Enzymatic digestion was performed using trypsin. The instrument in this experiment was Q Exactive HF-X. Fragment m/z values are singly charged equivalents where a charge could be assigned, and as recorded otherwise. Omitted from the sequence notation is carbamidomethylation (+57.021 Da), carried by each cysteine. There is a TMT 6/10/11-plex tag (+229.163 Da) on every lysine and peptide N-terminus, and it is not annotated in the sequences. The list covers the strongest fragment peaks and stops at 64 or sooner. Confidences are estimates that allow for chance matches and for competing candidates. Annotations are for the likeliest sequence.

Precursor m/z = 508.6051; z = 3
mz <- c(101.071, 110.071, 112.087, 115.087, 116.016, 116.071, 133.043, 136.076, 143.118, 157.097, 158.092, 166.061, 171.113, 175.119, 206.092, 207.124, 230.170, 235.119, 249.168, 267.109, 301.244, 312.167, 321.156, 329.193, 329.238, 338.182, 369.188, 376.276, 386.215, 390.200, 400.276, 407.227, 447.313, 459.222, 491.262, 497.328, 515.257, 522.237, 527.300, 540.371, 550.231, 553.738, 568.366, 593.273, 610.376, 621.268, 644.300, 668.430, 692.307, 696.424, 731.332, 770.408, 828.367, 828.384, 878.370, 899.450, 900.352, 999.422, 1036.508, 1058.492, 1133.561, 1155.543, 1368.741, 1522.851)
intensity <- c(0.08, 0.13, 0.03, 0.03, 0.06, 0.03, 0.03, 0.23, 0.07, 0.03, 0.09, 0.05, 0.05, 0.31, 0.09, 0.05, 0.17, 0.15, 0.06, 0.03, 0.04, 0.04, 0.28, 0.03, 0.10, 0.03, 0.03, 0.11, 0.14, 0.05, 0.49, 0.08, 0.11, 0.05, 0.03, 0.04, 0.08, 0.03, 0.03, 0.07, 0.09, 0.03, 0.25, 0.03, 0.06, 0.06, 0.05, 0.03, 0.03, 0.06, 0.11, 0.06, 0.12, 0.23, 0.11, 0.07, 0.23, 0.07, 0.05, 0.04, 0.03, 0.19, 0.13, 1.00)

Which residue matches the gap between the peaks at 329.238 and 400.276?
Observed difference: 71.038. Matching residue: alanine (A). Residue mass: 71.037.

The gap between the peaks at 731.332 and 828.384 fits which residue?
Here the gap is 97.052, a match for proline (P) with its residue mass of 97.053.

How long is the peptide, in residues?
13 residues.

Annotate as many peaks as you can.
  175.119 y1
  329.193 y3
  386.215 y4
  515.257 y5
  644.300 y6
  731.332 y7
  828.384 y8
  329.238 b1
  400.276 b2
  497.328 b3
  568.366 b4
  696.424 b5
  158.092 y1-NH3
  312.167 y3-NH3
  369.188 y4-NH3
  301.244 a1
  540.371 a4
  668.430 a5
  101.071 imm Q
  112.087 imm R-NH3
  230.170 cleaved tag

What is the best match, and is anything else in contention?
{"VAPAQPSEEGPGR": "99%"}